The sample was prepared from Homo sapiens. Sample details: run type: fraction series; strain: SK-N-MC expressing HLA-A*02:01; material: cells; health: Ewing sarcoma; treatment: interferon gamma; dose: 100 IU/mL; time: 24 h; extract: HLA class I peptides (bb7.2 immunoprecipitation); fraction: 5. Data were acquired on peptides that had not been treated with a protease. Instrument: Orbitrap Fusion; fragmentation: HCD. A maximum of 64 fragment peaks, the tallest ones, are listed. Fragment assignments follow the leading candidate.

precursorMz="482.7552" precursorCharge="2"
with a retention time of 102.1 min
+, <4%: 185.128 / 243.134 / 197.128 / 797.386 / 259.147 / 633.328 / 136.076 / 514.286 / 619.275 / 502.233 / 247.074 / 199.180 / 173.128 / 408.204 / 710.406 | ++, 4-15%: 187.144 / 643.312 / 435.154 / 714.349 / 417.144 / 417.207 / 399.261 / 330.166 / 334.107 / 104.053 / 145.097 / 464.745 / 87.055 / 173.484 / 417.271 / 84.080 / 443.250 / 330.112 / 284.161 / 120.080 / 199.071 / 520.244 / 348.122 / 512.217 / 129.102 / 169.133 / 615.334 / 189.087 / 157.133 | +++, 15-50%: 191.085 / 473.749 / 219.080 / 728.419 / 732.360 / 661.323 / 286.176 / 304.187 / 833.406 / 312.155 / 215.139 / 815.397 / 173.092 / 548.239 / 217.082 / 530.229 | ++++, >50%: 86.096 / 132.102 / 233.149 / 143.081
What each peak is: y1 (132.102), y2 (233.149), y3 (304.187), y4 (417.271), b2 (219.080), b3 (334.107), b4 (435.154), b5 (548.239), b6 (661.323), b7 (732.360), b8 (833.406), y2-H2O (215.139), y3-H2O (286.176), y4-H2O (399.261), y7-H2O (728.419), b4-H2O (417.144), b5-H2O (530.229), b6-H2O (643.312), b7-H2O (714.349), b8-H2O (815.397), a2 (191.085), a5 (520.244), a6 (633.328), precursor-H2O++ (473.749), internal AT-CO (145.097), internal LA-CO (157.133), internal AT (173.092), internal LA (185.128), internal DT-CO (189.087), internal DT-H2O (199.071), internal DT (217.082), internal MD (247.074), internal DTL-H2O (312.155), internal MDT-H2O (330.112), internal DTL (330.166), internal MDT (348.122), internal DTLL (443.250), imm L/I (86.096), imm M (104.053)
Best hit: SMDTLLATL, confident, 99%
PTMs: none; Formula: C41H73N9O15S; Theoretical neutral mass: 963.4947 Da; Mass error: +1.2 ppm; Bond coverage: 7 of 8; From protein: Copper transport protein ATOX1 (ATOX1, O00244); Residues: 47-55; Precursor neutral mass: 963.496 Da; Order not fixed by the main ion series: S1-M2